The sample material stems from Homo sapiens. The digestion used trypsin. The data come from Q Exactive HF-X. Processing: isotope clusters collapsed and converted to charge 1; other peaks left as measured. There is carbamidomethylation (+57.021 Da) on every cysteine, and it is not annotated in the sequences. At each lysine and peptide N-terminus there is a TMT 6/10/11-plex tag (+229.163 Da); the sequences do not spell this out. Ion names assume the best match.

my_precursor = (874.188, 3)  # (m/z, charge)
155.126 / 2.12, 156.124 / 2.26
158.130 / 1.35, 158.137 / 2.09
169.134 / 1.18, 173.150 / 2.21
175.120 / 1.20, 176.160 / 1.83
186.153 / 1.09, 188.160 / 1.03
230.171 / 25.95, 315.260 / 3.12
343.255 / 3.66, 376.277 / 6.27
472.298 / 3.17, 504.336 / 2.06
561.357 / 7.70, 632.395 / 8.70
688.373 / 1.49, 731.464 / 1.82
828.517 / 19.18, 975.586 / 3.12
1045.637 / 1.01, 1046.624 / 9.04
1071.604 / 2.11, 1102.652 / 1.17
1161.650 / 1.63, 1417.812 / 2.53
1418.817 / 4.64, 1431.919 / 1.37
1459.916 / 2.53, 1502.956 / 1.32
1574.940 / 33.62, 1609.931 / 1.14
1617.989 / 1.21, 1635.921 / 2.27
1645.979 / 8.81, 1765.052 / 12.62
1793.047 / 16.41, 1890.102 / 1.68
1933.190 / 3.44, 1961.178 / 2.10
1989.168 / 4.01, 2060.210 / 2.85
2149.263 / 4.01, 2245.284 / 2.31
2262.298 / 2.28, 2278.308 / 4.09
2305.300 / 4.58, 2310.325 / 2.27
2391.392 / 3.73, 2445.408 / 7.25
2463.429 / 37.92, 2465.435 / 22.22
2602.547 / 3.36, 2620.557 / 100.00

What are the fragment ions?
y1 +K (376.28); y2 +Q (504.34); y3 +G (561.36); y4 +A (632.40); y5 +V (731.46); y6 +P (828.52); y7 +F (975.59); y8 +A (1046.62); y9 +D (1161.65); y12 +KGK (1933.19); y14 +SE (2149.26); y15 +E (2278.31); b1 +I (343.26); b2 +E (472.30); b4 +SE (688.37); b5 +K (1045.64); b6 +G (1102.65); b7 +K (1459.92); b8 +D (1574.94); b9 +A (1645.98); b10 +F (1793.05); b11 +P (1890.10); b12 +V (1989.17); b13 +A (2060.21); b15 +GQ (2245.28); a1 (315.26); a7 (1431.92); a9 (1617.99); a10 (1765.05); a12 (1961.18); prec (2620.56); whole tag (230.17)

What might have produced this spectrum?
{"IESEKGKDAFPVAGQK": 0.99}

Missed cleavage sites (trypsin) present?
The peptide has 2, after K5 and K7.

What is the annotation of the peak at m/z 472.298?
The peak at m/z 472.298 is b2: the first 2 residues (IE), charge 1+.